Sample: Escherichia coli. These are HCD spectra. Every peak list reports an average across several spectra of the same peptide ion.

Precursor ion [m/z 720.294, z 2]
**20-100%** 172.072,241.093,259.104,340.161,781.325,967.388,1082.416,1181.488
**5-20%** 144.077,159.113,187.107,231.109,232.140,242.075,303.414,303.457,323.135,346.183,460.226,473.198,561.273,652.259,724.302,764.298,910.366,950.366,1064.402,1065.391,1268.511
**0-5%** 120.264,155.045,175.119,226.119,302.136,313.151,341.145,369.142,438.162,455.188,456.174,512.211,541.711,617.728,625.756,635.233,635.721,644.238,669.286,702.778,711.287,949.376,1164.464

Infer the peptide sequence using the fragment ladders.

For the precursor at m/z 720.294 in charge state 2+, the neutral mass is 1438.573 Da.

y ions: C-terminus first, starting mass water plus a proton (19.018):
y1 175.119: +156.101 = R
y2 232.140: +57.021 = G
y3 346.183: +114.043 = N
y4 460.226: +114.043 = N
y5 561.273: +101.047 = T
y6 724.302: +163.029 = M(+31.99)
y7 781.325: +57.023 = G
y8 910.366: +129.041 = E
y9 967.388: +57.022 = G
y10 1082.416: +115.028 = D
y11 1181.488: +99.072 = V
y12 1268.511: +87.023 = S
From the last y ion to the whole peptide (MH+): 171.07 = a mass that would fit G + N

b ladder, starting at 1.007 for a proton, read from the N-terminus:
b2 172.072: +171.065 = a mass that would fit G + N
b3 259.104: +87.032 = S
b5 473.198: +214.094 = a mass that would fit D + V

Together the steps give <171.065>SVDGEGM(diox)TNNGR, with each open stretch written as its mass.

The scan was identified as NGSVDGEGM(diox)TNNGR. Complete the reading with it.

171.065 = NG (calculated 171.064)
Calculated mass 1438.574 Da; observed 1438.573 Da.

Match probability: 99%
Matched peaks: {"1082.42": "y10", "781.33": "y7", "967.39": "y9", "241.09": "b3-H2O", "172.07": "b2", "259.10": "b3", "1181.49": "y11", "340.16": "b4-H2O", "910.37": "y8", "561.27": "y5", "232.14": "y2", "460.23": "y4", "1064.40": "y10-H2O", "1065.39": "y10-NH3", "724.30": "y6", "159.11": "internal SV-CO", "231.11": "a3", "242.08": "b3-NH3", "1268.51": "y12", "187.11": "internal SV", "473.20": "b5", "346.18": "y3", "144.08": "a2", "764.30": "y7-NH3", "950.37": "y9-NH3", "455.19": "b5-H2O", "302.14": "internal SVD", "711.29": "prec-H2O²⁺", "949.38": "y9-H2O", "341.15": "b4-NH3", "175.12": "y1", "512.21": "b6-H2O", "541.71": "y10²⁺", "625.76": "y12-H2O²⁺", "155.05": "b2-NH3", "456.17": "b5-NH3", "1164.46": "y11-NH3"}